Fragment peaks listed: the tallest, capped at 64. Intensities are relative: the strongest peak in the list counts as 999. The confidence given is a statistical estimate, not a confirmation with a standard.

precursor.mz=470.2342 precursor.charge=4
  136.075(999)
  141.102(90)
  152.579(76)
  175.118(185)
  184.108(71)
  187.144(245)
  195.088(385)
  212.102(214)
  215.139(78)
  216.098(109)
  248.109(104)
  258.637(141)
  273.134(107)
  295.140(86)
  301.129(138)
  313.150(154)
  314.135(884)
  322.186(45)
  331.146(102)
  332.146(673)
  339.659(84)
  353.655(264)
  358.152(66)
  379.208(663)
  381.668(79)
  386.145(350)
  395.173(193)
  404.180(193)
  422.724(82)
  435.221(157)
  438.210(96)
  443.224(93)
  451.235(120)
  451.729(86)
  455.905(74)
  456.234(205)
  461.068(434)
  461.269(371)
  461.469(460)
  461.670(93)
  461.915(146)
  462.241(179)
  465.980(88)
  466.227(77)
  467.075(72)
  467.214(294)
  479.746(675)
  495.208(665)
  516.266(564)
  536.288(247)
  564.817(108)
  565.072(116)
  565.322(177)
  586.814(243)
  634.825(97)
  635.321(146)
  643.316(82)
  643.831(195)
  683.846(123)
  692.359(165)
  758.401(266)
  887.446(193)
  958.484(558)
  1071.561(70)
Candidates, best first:
1. HGHYPNTIAEK(gg)HGFR (almost certain, 99%)
PTMs: a diglycine remnant of ubiquitin on K11 | Chemical formula: C83H120N28O23 | Calculated monoisotopic mass: 1876.9081 Da | Precursor error: -0.2 ppm | Bond coverage: 13 of 14 | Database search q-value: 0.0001 | From protein: Phosphoinositide 3-kinase adapter protein 1 (Pik3ap1, Q9EQ32) | Residues: 372-386 | Order not shown by the fragments: H1-G2
Peak identities:
y1	175.12
y2	322.19
y3	379.21
y4	516.27
y4++	258.64
y5	758.40
y6	887.45
y7	958.48
y7++	479.75
y8	1071.56
y8++	536.29
y9++	586.81
y10++	643.83
y11++	692.36
b2	195.09
b3	332.15
b4	495.21
b4++	248.11
b6++	353.66
b7++	404.18
y6-H2O++	435.22
y10-H2O++	634.83
y10-NH3++	635.32
y11-NH3++	683.85
b3-H2O	314.14
b7-H2O++	395.17
a4	467.21
precursor-NH3++++	465.98
PN-CO internal	184.11
TI-CO internal	187.14
PN internal	212.10
TI internal	215.14
NT internal	216.10
HY-CO internal	273.13
PNT-H2O internal	295.14
HY internal	301.13
PNT internal	313.15
GHY internal	358.15
AEK(gg) internal	443.22
immonium Y	136.08
precursor-NH3++++ 13C	466.23

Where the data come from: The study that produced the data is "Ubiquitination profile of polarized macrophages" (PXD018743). The material is from Mus musculus. Conditions of this sample: material: macrophages; treatment: vehicle (PBS); extract: K-ε-GG ubiquitin remnant peptide enrichment. Proteolysis: trypsin. The peptide ions were fragmented by HCD; the mass spectrometer was Q Exactive.